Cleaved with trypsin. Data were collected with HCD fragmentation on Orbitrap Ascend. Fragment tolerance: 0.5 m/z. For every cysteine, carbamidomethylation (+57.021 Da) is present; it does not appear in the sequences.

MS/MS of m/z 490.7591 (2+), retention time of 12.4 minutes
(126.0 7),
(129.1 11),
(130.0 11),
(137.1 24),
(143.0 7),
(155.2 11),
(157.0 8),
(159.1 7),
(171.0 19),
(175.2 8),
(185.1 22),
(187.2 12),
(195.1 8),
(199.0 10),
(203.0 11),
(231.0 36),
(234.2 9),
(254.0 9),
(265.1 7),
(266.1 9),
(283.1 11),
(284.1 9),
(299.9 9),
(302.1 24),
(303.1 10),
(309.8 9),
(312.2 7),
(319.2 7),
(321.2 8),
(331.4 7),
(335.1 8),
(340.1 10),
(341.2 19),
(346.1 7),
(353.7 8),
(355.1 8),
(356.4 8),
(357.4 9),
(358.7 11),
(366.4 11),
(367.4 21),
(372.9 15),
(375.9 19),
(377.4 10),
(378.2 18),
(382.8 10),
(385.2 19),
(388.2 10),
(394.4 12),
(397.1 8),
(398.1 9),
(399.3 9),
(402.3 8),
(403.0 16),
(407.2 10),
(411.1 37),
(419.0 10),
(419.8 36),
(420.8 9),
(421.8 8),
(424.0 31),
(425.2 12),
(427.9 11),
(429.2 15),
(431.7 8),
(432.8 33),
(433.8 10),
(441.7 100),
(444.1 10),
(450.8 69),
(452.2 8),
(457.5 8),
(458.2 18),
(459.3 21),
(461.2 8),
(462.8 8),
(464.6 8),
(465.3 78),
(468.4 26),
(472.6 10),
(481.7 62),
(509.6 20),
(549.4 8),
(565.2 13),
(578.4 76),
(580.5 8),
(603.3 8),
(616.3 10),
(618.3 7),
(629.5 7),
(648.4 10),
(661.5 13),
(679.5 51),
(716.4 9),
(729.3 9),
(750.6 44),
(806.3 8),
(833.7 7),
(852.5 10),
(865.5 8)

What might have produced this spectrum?
DDATLSGK[Label:13C(6)15N(2)]R[Label:13C(6)15N(4)]
Posterior probability: 0.99
Other candidates: none close

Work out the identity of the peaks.
185.1: y1, 231.0: b2, 302.1: b3, 321.2: y2, 375.9: y7(2+), 378.2: y3, 385.2: b4-18, 465.3: y4, 481.7: precursor-18(2+), 578.4: y5, 603.3: b6, 679.5: y6, 750.6: y7, 865.5: y8

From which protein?
28 kDa heat- and acid-stable phosphoprotein (PDAP1, Q13442), residues 165 to 173.

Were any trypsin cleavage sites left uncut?
No, none.